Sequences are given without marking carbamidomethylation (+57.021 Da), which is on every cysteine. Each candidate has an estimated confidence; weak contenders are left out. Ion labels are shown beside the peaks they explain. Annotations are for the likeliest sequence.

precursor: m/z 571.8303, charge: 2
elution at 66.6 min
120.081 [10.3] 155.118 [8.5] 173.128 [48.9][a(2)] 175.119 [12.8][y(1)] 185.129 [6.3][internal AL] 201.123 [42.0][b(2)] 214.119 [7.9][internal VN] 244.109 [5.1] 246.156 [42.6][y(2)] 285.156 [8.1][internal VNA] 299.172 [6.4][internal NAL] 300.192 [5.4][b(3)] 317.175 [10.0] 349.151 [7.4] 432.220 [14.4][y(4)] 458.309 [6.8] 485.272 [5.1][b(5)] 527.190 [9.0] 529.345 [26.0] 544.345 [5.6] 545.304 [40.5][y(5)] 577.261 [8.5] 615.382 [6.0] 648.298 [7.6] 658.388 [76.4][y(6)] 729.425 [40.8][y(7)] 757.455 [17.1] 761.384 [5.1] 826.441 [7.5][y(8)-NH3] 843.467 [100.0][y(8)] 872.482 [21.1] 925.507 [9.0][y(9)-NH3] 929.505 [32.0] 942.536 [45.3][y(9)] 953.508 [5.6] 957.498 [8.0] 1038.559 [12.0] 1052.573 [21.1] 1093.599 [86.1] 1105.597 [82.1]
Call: SLVNALLADAR
Assignment confidence: confident
Could also be: nothing close
Chemical formula: C49H87N15O16 | Theoretical neutral mass: 1141.6455 Da | Intensity explained: 56% | Cleavages seen: 8 of 10 | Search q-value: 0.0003

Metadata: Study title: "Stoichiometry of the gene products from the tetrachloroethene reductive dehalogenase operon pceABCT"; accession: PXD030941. Cleaved with trypsin. For these measurements the instrument was Orbitrap Exploris 480.